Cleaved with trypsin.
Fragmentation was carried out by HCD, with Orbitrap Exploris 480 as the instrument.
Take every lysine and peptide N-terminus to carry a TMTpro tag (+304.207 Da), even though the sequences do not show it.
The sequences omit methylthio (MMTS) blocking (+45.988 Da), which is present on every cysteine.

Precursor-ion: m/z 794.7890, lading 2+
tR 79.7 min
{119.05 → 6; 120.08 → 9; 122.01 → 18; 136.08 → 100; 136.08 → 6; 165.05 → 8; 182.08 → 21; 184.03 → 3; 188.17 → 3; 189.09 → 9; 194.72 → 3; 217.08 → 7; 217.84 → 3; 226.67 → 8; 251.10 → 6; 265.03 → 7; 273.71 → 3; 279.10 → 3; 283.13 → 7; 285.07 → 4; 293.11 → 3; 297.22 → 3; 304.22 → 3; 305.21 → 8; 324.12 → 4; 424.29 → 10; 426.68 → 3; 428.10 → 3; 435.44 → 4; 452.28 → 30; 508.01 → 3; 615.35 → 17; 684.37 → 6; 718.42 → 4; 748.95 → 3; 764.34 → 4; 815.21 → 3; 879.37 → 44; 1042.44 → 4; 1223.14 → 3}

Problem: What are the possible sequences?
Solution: FYCDYCDTY [almost certain]

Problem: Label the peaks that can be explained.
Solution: 120.08 (imm(F)), 136.08 (imm(Y)), 182.08 (y1+), 189.09 (internal-DT-CO), 217.08 (internal-DT), 251.10 (internal-DY-CO), 265.03 (internal-CD), 279.10 (internal-DY), 283.13 (y2+), 305.21 (tag ion), 424.29 (a1+), 428.10 (internal-YCD), 452.28 (b1+), 615.35 (b2+), 764.34 (b3+), 879.37 (b4+), 1042.44 (b5+)

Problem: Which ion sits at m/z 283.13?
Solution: The m/z 283.13 peak is y2+, meaning the last 2 residues (TY), charge 1+.

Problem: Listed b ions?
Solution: b1, b2, b3, b4 and b5.

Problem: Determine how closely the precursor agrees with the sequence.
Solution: The calculated m/z equals 794.7930; accordingly, the error equals -5.1 ppm.